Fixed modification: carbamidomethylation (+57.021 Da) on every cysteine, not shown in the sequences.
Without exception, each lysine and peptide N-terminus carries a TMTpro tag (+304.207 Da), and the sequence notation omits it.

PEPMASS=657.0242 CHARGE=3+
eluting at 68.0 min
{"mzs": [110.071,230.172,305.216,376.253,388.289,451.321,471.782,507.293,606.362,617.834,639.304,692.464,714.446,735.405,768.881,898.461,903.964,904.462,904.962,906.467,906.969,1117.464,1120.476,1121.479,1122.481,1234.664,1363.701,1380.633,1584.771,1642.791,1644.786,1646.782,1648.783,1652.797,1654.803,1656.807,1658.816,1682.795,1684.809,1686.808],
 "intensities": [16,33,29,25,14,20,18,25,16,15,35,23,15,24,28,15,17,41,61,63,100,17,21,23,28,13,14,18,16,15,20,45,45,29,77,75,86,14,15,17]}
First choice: AMVEYEIDLQK plus a sodium ion in place of a proton (+21.982 Da), site not determined
Estimated confidence: 90%
Protein: Poly [ADP-ribose] polymerase 1 (PARP1, P09874)
Position in protein: 685-695
Species: Homo sapiens
Measured neutral mass: 1968.051 Da
Assignments:
451.321,y(1)+
692.464,y(3)+
471.782,y(5)++
1234.664,y(7)+
617.834,y(7)++
1363.701,y(8)+
376.253,b(1)+
507.293,b(2)+
606.362,b(3)+
735.405,b(4)+
898.461,b(5)+
305.216,cleaved tag

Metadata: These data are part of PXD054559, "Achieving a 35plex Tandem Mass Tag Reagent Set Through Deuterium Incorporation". The sample was taken from Homo sapiens. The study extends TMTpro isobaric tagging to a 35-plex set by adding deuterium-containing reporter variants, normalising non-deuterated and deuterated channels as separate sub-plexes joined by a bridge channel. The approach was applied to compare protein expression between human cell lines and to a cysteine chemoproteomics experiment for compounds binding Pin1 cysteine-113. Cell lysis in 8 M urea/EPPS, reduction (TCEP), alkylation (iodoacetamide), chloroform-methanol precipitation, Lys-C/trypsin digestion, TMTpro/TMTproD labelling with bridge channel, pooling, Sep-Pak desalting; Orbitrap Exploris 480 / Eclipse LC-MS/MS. Recorded for this sample: material: cells. The sample was digested using trypsin. Note that fragmentation was by HCD.